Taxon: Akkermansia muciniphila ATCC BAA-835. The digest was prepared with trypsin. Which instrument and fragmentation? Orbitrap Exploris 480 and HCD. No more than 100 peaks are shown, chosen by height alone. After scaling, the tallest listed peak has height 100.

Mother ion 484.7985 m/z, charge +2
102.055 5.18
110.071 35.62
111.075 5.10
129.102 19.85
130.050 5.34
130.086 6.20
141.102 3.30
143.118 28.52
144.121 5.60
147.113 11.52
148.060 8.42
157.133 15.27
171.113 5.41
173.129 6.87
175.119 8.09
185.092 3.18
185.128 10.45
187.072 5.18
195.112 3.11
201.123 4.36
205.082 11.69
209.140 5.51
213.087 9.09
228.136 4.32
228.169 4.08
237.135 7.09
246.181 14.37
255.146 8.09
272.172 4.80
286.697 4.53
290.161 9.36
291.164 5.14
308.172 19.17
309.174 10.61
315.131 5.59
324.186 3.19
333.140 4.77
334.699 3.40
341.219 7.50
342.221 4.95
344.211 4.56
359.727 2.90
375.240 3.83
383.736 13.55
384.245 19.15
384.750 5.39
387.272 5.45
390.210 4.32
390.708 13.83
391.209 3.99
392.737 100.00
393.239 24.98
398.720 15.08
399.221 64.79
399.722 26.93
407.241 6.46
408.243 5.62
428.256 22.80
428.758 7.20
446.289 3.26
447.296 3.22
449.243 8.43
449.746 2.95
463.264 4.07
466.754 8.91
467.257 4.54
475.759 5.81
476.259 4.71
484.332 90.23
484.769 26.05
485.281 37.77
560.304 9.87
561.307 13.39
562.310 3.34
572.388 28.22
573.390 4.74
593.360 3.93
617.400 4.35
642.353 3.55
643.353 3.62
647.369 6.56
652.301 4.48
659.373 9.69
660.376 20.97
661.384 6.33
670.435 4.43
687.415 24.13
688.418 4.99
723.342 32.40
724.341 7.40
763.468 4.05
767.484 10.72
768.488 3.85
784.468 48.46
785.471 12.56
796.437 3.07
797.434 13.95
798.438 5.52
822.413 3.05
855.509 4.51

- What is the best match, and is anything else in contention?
  IAPDGKIVR, 99%

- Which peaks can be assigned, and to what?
  m/z 157.133: a2
m/z 175.119: y1
m/z 185.128: b2
m/z 286.697: y5++
m/z 344.211: y6++
m/z 383.736: y7-H2O++
m/z 387.272: y3
m/z 392.737: y7++
m/z 393.239: y7++ 13C
m/z 428.256: y8++
m/z 428.758: y8++ 13C
m/z 572.388: y5
m/z 573.390: y5 13C
m/z 687.415: y6
m/z 688.418: y6 13C
m/z 784.468: y7
m/z 785.471: y7 13C
m/z 855.509: y8
Looks chimeric with: GIHVKVQGE, charge 2, m/z 483.77; its peaks: y1 148.060, b2 171.113, y2 205.082, b3 308.172, y3 333.140, b4 407.241, y5 560.304, y6 659.373, y7 796.437